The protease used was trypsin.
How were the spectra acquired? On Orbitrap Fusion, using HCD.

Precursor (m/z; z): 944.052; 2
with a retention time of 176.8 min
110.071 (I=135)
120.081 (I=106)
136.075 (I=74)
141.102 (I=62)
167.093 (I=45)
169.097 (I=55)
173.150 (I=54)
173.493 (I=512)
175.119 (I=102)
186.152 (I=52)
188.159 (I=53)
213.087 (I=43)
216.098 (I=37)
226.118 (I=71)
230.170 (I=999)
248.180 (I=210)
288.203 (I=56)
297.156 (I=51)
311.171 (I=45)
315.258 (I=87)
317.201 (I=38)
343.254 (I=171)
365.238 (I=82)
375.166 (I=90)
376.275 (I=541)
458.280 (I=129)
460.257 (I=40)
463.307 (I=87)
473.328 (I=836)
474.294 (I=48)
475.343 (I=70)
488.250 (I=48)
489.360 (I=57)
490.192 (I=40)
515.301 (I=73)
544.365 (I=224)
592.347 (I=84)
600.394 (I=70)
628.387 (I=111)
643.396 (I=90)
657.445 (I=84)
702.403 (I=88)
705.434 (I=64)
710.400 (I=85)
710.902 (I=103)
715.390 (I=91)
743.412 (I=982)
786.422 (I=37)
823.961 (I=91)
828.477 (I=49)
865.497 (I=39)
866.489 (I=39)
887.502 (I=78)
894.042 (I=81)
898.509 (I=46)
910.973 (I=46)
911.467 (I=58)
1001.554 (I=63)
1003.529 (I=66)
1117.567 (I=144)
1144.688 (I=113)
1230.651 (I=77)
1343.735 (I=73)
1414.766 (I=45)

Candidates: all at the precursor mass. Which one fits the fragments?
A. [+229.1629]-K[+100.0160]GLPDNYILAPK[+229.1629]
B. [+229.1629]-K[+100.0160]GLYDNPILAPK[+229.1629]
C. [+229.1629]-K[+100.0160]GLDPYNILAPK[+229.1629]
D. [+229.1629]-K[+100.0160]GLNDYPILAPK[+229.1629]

Option: C; peptide: [+229.1629]-K[+100.0160]GLDPYNILAPK[+229.1629]. Ion matches (b and y): 11 for A, 11 for B, 14 for C and 11 for D.

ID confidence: 90%
Fragment ions: imm. Y 136.08, int. AP-CO 141.10, int. AP 169.10, int. DP 213.09, intact tag 230.17, int. PYN 375.17, y1 376.28, b1 458.28, y2 473.33, int. PYNI 488.25, int. DPYN 490.19, b2 515.30, y3 544.37, a3 600.39, b3 628.39, y4 657.45, b4 743.41, b6 1003.53, b7 1117.57, y8 1144.69, b8 1230.65, b9 1343.74, b10 1414.77